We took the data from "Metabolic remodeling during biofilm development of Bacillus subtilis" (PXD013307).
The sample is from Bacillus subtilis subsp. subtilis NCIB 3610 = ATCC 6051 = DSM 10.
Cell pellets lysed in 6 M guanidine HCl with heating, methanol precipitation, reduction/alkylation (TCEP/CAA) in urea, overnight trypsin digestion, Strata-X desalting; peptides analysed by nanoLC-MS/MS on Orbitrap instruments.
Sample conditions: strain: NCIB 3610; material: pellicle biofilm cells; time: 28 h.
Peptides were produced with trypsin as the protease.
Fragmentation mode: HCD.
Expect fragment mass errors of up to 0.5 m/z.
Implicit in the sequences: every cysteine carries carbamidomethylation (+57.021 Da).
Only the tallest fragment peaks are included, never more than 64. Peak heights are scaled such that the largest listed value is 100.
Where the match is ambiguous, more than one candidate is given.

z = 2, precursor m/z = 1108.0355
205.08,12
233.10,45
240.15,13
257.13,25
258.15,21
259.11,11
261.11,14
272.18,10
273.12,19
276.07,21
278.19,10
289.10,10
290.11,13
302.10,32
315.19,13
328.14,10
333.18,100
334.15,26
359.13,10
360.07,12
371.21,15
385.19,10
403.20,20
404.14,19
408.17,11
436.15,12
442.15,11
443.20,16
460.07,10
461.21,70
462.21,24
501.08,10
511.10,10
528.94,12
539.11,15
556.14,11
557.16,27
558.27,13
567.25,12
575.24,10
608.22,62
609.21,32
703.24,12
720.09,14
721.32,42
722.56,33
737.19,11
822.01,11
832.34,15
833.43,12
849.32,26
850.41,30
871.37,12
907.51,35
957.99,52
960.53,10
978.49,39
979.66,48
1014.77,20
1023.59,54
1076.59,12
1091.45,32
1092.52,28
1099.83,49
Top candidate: GIMTGNYEEEIEQLFKGEK
Probability: 99%
PTMs: none | Molecular formula: C97H151N23O34S | Bonds covered: 11 of 18 | Source protein: Methylthioribose-1-phosphate isomerase (mtnA, O31662) | Measured neutral mass: 2214.056 Da
Marked peaks: 276.07 [y2], 333.18 [y3], 461.21 [y4], 608.22 [y5], 721.32 [y6], 978.49 [y8], 1091.45 [y9], 302.10 [b3], 403.20 [b4], 460.07 [b5], 737.19 [b7], 443.20 [y4-H2O], 385.19 [b4-H2O], 442.15 [b5-H2O], 556.14 [b6-H2O], 557.16 [b6-NH3], 849.32 [b8-NH3], 462.21 [y4 M+1], 558.27 [b6-NH3 M+1], 609.21 [y5 M+1], 1092.52 [y9 M+1]